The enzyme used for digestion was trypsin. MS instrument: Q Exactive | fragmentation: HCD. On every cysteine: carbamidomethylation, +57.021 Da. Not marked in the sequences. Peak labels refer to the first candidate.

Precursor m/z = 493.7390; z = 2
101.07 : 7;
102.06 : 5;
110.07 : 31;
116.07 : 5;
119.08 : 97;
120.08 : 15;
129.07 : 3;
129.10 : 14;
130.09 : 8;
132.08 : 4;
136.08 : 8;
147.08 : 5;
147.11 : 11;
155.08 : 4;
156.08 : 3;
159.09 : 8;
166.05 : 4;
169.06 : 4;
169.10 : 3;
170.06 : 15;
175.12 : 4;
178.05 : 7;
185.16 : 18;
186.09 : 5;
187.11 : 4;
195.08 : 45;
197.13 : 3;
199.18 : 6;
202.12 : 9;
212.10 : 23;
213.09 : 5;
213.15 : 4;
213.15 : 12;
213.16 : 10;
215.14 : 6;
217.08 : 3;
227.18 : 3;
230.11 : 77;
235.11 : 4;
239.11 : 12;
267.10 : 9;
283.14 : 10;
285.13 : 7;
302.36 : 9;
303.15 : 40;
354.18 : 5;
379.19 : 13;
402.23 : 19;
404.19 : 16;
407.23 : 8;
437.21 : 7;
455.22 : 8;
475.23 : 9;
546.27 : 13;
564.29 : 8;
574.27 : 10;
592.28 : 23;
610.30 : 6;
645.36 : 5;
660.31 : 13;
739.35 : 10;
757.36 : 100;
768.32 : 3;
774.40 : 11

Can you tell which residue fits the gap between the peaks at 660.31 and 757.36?
The gap equals 97.05 and corresponds to proline (P), which has a residue mass of 97.05.

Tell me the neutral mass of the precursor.
Using (m/z − 1.00728) × 2, the mass is 985.463 Da.

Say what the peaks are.
y7 = 757.36; b2 = 230.11; y2 = 303.15; H immonium = 110.07; b2-H2O = 212.10; PNAATH internal = 592.28; y3 = 404.19; F immonium = 120.08; y5 = 546.27; y7^2 = 379.19; y6 = 660.31; TH internal = 239.11; PNA internal = 283.14; y7-H2O = 739.35; y4 = 475.23; a2 = 202.12; PNAAT internal = 455.22; y2-H2O = 285.13; Q immonium = 101.07; NA internal = 186.09; PNAA internal = 354.18; b2-NH3 = 213.09

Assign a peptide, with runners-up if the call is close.
TQPNAATHF
Chance of being right: 0.99